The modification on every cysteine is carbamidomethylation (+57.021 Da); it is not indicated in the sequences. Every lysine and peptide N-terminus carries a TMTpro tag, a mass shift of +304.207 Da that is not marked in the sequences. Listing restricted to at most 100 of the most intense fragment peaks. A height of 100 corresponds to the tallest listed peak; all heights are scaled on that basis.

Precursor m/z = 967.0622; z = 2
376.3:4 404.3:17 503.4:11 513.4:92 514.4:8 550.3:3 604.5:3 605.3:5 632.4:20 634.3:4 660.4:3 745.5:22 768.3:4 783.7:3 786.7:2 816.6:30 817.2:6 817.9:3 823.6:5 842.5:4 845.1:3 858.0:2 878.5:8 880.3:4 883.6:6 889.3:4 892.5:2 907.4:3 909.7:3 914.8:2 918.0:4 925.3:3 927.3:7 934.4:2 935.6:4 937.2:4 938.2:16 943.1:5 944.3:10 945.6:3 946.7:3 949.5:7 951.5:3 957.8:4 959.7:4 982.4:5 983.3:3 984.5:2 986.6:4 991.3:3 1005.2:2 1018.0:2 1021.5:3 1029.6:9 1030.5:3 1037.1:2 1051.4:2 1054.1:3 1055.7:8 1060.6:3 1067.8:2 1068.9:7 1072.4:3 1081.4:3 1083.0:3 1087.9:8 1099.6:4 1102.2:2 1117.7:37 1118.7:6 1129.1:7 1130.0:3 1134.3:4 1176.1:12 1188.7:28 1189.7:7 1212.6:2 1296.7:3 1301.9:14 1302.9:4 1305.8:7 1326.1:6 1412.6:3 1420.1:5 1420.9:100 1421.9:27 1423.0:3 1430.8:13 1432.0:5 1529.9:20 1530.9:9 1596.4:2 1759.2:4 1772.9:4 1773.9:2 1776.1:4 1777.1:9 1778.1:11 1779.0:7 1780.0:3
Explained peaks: 513.4 is y4; 878.5 is y7; 949.5 is y8; 1117.7 is y10; 1188.7 is y11; 1301.9 is y12; 1430.8 is y13; 1529.9 is y14; 404.3 is b1; 503.4 is b2; 632.4 is b3; 745.5 is b4; 816.6 is b5; 1055.7 is b8; 1305.8 is b10; 1420.9 is b11; 1099.6 is y10-H2O; 376.3 is a1; 604.5 is a3; 514.4 is y4 M+1; 1118.7 is y10 M+1; 1189.7 is y11 M+1; 1302.9 is y12 M+1; 1421.9 is b11 M+1; 1530.9 is y14 M+1
Peptide: VVEIAPAAHLDPQLR (0.99)
Monoisotopic mass: 1932.1117 Da
Precursor error: -1.0 ppm
Share of listed intensity explained: 62%
Backbone bonds with an ion: 9 of 14
Species: Homo sapiens
Observed mass: 1932.110 Da
Stretches of unproven order: P6-A7, H9-L10, P12-R15

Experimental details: Sample origin: Homo sapiens. Recorded for this sample: strain: HEK293A; material: cells; extract: streptavidin pulldown of biotinylated proteins; multiplexed conditions: Galphaq(Q209L)-TurboID, Galphaq(wild type)-TurboID, TurboID-CaaX control. Protease: trypsin. Peptides were fragmented with CID and the spectra were recorded on Orbitrap Fusion. Fragments were measured at unit resolution, so match them within 0.5 m/z.